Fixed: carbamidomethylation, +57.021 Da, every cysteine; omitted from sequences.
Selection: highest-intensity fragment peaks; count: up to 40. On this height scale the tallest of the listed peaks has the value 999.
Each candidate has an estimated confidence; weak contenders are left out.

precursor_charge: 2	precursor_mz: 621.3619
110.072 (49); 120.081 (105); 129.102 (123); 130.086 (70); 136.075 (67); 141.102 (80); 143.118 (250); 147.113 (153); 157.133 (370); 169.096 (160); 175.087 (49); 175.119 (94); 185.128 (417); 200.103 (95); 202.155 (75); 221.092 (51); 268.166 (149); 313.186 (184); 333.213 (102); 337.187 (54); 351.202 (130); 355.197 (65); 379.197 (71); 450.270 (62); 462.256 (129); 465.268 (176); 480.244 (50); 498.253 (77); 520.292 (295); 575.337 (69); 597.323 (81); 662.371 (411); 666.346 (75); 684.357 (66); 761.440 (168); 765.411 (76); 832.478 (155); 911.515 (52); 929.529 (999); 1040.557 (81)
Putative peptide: LAQPAVSIESVK
How sure: secure
Other possibilities: nothing close
Modifications: none
Calculated mass: 1240.7027 Da
Error: +5.3 ppm
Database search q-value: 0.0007
Residues whose order the peaks leave open: L1-A2, S10-V11
Peak labels: 147.113 y1 +K, 333.213 y3 +SV, 462.256 y4 +E, 575.337 y5 +I, 662.371 y6 +S, 761.440 y7 +V, 832.478 y8 +A, 929.529 y9 +P, 465.268 y9(2+), 185.128 b2 +LA, 313.186 b3 +Q, 129.102 y1-18, 130.086 y1-17, 911.515 y9-18, 1040.557 y10-17, 520.292 y10-18(2+), 157.133 a2, 141.102 int(PA-28), 169.096 int(PA), 200.103 int(AQ), 268.166 int(PAV), 355.197 int(PAVS), 597.323 int(PAVSIE)

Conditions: Digestion enzyme: trypsin. Fragmentation by HCD; spectra measured on Q Exactive.